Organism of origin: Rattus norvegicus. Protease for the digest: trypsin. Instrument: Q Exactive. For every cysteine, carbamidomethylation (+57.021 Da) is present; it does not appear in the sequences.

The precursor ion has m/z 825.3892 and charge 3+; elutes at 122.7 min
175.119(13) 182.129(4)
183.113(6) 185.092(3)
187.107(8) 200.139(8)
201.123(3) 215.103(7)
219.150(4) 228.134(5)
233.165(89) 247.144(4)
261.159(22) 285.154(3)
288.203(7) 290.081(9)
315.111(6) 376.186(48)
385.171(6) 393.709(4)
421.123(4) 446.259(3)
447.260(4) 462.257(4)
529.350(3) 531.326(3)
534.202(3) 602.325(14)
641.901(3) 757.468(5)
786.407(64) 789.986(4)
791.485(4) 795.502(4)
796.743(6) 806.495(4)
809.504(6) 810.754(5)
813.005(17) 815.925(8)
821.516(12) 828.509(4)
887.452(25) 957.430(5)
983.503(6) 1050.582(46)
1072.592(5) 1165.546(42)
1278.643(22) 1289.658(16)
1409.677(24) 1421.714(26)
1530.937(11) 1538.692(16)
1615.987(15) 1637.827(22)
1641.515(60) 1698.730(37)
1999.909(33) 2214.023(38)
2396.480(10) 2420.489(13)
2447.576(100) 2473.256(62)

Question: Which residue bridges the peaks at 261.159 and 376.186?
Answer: They sit 115.027 apart, and that matches aspartate (D) (residue mass 115.027).

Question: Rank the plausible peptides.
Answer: FIDVSTLCEMLDYTPSPSKDR
Certainty: 99%

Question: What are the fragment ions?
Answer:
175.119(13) [y(1)] 182.129(4) [?]
183.113(6) [?] 185.092(3) [internal PS]
187.107(8) [internal VS] 200.139(8) [?]
201.123(3) [?] 215.103(7) [internal DV]
219.150(4) [?] 228.134(5) [?]
233.165(89) [a(2)] 247.144(4) [?]
261.159(22) [b(2)] 285.154(3) [?]
288.203(7) [?] 290.081(9) [internal CE]
315.111(6) [?] 376.186(48) [b(3)]
385.171(6) [?] 393.709(4) [y(7)^2]
421.123(4) [internal CEM] 446.259(3) [?]
447.260(4) [?] 462.257(4) [?]
529.350(3) [?] 531.326(3) [?]
534.202(3) [internal LCEM] 602.325(14) [y(5)]
641.901(3) [?] 757.468(5) [?]
786.407(64) [y(7)] 789.986(4) [?]
791.485(4) [?] 795.502(4) [?]
796.743(6) [?] 806.495(4) [?]
809.504(6) [?] 810.754(5) [?]
813.005(17) [?] 815.925(8) [?]
821.516(12) [?] 828.509(4) [?]
887.452(25) [y(8)] 957.430(5) [?]
983.503(6) [?] 1050.582(46) [?]
1072.592(5) [?] 1165.546(42) [y(10)]
1278.643(22) [y(11)] 1289.658(16) [?]
1409.677(24) [y(12)] 1421.714(26) [?]
1530.937(11) [?] 1538.692(16) [y(13)]
1615.987(15) [?] 1637.827(22) [?]
1641.515(60) [?] 1698.730(37) [y(14)]
1999.909(33) [y(17)] 2214.023(38) [y(19)]
2396.480(10) [?] 2420.489(13) [?]
2447.576(100) [?] 2473.256(62) [?]

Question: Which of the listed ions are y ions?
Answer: y1, y5, y7, y8, y10, y11, y12, y13, y14, y17 and y19.